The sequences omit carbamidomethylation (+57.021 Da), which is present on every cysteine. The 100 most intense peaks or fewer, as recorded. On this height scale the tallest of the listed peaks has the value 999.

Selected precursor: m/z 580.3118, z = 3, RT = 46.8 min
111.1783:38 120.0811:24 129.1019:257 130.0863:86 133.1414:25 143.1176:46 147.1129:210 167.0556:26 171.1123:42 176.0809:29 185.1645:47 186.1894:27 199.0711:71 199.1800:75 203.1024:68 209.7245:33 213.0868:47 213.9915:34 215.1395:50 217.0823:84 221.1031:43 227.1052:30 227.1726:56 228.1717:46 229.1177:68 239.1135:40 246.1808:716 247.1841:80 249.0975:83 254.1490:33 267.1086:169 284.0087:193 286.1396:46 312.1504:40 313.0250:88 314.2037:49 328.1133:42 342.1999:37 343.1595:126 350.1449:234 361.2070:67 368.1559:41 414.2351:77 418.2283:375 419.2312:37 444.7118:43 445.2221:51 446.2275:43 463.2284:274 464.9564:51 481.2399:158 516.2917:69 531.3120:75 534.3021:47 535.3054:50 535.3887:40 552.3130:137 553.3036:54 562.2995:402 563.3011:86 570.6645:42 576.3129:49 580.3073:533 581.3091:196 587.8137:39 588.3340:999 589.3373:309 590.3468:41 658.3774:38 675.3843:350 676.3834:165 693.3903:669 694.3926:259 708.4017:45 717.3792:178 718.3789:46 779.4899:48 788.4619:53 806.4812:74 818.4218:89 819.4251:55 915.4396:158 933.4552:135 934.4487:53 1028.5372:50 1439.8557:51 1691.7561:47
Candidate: EHTLVLLDTEGLGDVK - very strong
Mods: none
Elemental formula: C76H127N19O27
Monoisotopic mass: 1737.9149 Da
Precursor mass error: -0.8 ppm
Share of listed intensity explained: 77%
Species: Homo sapiens
Ions assigned: y1 at 147.1129; y2 at 246.1808; y3 at 361.2070; y4 at 418.2283; y5 at 531.3120; y6 at 588.3340; y7 at 717.3792; y8 at 818.4218; y9 at 933.4552; b2 at 267.1086; b3 at 368.1559; b4 at 481.2399; b6 at 693.3903; b7 at 806.4812; y1-H2O at 129.1019; y1-NH3 at 130.0863; y2-H2O at 228.1717; y9-H2O at 915.4396; b2-H2O at 249.0975; b3-H2O at 350.1449; b4-H2O at 463.2284; b5-H2O at 562.2995; b6-H2O at 675.3843; b7-H2O at 788.4619; a2 at 239.1135; parent^3+ at 580.3073; internal-GL-CO at 143.1176; internal-GL at 171.1123; internal-DT-H2O at 199.0711; internal-TL at 215.1395; internal-DT at 217.0823; internal-LD at 229.1177; internal-LGD at 286.1396; internal-LLD at 342.1999; internal-GLGD at 343.1595; y2 isotope at 247.1841; y4 isotope at 419.2312; b5-H2O isotope at 563.3011; y6 isotope at 589.3373; b6-H2O isotope at 676.3834; b6 isotope at 694.3926; y7 isotope at 718.3789; y8 isotope at 819.4251

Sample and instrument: Species sampled: Homo sapiens. The data were collected using HCD fragmentation.